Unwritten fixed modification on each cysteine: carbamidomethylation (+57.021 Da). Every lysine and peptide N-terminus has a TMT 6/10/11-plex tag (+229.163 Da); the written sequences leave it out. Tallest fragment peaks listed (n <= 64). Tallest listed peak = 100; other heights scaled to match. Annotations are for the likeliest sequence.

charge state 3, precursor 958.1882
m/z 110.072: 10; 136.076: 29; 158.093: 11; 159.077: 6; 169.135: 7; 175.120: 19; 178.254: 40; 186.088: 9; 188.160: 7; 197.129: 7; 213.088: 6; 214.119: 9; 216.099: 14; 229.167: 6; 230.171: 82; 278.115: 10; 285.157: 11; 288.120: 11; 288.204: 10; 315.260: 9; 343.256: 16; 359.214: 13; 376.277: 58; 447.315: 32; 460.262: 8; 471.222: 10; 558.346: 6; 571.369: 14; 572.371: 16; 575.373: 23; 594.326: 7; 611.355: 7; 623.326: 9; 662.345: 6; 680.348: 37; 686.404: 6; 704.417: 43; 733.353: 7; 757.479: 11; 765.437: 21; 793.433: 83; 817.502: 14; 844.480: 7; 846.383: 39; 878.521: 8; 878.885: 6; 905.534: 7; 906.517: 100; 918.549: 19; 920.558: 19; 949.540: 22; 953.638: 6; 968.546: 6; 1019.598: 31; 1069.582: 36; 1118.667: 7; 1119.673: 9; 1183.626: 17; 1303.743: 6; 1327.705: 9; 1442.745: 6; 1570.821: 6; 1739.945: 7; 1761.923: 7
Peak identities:
376.28,y(1)
447.32,y(2)
575.37,y(3)
704.42,y(4)
817.50,y(5)
918.55,y(6)
1019.60,y(7)
1118.67,y(8)
1303.74,y(10)
359.21,b(1)
460.26,b(2)
623.33,b(3)
680.35,b(4)
793.43,b(5)
906.52,b(6)
1069.58,b(7)
1183.63,b(8)
558.35,y(3)-NH3
686.40,y(4)-H2O
765.44,a(5)
878.52,a(6)
158.09,NA-CO internal
159.08,TG internal
186.09,NA internal
214.12,VN internal
216.10,NT internal
278.12,YN internal
285.16,VNA internal
288.12,TGE internal
136.08,imm Y
230.17,tag ion
1119.67,y(8) 13C
Putative peptide: Q(deam)TYGLIYNTGEVNAVTTIEQAK 99%
Formula: C122[13C]8H208N28[15N]2O42 | Mass error: +5.4 ppm | Cleavages seen: 17 of 21 | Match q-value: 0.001 | Taxon: Desulfitobacterium hafniense | Order not fixed by the main ion series: T9-V12, N13-A14

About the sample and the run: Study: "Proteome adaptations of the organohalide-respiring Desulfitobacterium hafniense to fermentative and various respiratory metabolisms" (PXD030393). The biological material was derived from Desulfitobacterium hafniense DCB-2. The sample: strain: DCB-2; material: cells; extract: OFF-Gel peptide fraction; fraction: 01. The digesting enzyme was trypsin. Mass spectrometer Orbitrap Fusion Lumos, fragmentation HCD.